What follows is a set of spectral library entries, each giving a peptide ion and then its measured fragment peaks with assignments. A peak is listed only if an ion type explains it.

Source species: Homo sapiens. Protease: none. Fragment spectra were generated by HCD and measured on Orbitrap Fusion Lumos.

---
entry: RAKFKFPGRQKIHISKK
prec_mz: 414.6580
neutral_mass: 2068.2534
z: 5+
moz: [720.439,646.404,631.406,567.337,532.654,532.320,522.990,503.313,475.319,431.270,411.456,411.256,389.739,380.734,362.240,356.240,316.205,228.145,211.119,147.113,130.086,129.102,120.081,112.087,110.071]
I: [0.03,0.06,0.04,0.03,0.07,0.06,0.04,0.04,0.07,0.05,0.06,0.03,0.05,0.04,0.07,0.08,0.05,0.04,0.03,0.06,0.07,1.00,0.24,0.03,0.06]
ann: ["b12-H2O(2+)","y11(2+)","b5","int(PGRQK)","b13(3+) iso1","b13(3+)","y13(3+)","b4","y4","y11(3+)","precursor-NH3(5+) iso1","precursor-NH3(5+)","b6(2+)","b6-H2O(2+)","y3","b3","b5(2+)","b2","b2-NH3","y1","y1-NH3","y1-H2O","imm. F","imm. R-NH3","imm. H"]
Confidence: very strong

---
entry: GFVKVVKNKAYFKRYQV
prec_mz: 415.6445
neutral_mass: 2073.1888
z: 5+
moz: [1074.573,1003.538,840.473,772.939,772.440,763.927,722.904,714.394,693.404,659.360,658.856,650.350,565.312,548.653,548.323,537.790,515.295,327.239,205.097,177.102,136.076,120.081,112.087]
I: [0.06,0.07,0.07,0.08,0.06,0.05,0.11,0.09,0.05,0.07,0.07,0.05,0.05,0.06,0.04,0.04,0.06,0.04,0.06,0.47,0.23,1.00,0.07]
ann: ["y8","y7","y6","y12(2+) iso1","y12(2+)","y12-NH3(2+)","y11(2+)","y11-NH3(2+)","y5","y10(2+) iso1","y10(2+)","y10-NH3(2+)","y4","y13(3+) iso1","y13(3+)","y8(2+)","y12(3+)","int(VKV)","b2","a2","imm. Y","imm. F","imm. R-NH3"]
Confidence: very strong